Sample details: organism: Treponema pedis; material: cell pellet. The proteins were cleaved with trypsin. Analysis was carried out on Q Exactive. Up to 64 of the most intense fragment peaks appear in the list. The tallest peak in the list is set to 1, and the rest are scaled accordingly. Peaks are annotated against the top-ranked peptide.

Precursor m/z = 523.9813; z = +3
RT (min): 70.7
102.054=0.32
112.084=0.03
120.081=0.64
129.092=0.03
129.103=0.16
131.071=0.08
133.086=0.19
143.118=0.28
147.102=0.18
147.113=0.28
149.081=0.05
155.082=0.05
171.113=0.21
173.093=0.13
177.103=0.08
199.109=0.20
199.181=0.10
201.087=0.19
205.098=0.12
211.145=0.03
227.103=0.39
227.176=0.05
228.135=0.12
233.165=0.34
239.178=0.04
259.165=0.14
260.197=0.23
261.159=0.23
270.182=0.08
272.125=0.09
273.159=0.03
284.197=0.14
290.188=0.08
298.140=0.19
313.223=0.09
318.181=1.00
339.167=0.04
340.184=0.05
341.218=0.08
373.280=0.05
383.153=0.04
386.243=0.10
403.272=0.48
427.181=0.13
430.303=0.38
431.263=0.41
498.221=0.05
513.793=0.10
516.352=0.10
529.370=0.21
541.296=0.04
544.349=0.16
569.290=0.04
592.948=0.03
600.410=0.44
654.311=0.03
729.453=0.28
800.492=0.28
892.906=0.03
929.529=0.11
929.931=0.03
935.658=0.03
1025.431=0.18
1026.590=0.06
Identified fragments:
147.113: y1 +K
260.197: y2 +I
373.280: y3 +L
430.303: y4 +G
529.370: y5 +V
600.410: y6 +A
729.453: y7 +E
800.492: y8 +A
929.529: y9 +E
1026.590: y10 +P
513.793: y10^2
261.159: b2 +IF
318.181: b3 +G
431.263: b4 +I
544.349: b5 +L
129.103: y1-H2O
233.165: a2
290.188: a3
403.272: a4
516.352: a5
143.118: internal GI-CO
171.113: internal GI
173.093: internal EA-CO
177.103: internal FG-CO
199.109: internal PE-CO
199.181: internal IL-CO
201.087: internal EA
205.098: internal FG
211.145: internal LP
227.103: internal PE
227.176: internal IL
228.135: internal AVG
270.182: internal VGL
272.125: internal AEA
284.197: internal GIL
298.140: internal PEA
340.184: internal LPE
341.218: internal AVGL
427.181: internal PEAE
498.221: internal PEAEA
102.054: immonium E
120.081: immonium F
Top candidate: IFGILPEAEAVGLIK
Reliability: near certain
Close rivals: none found
PTMs: none
Molecular formula: C75H124N16O20
Precursor error: +2.7 ppm
Share of listed intensity explained: 86%
Source protein: Pyruvate ferredoxin/flavodoxin oxidoreductase (TPE_0803, S6A867)
Residues the ladder does not order: I1-F2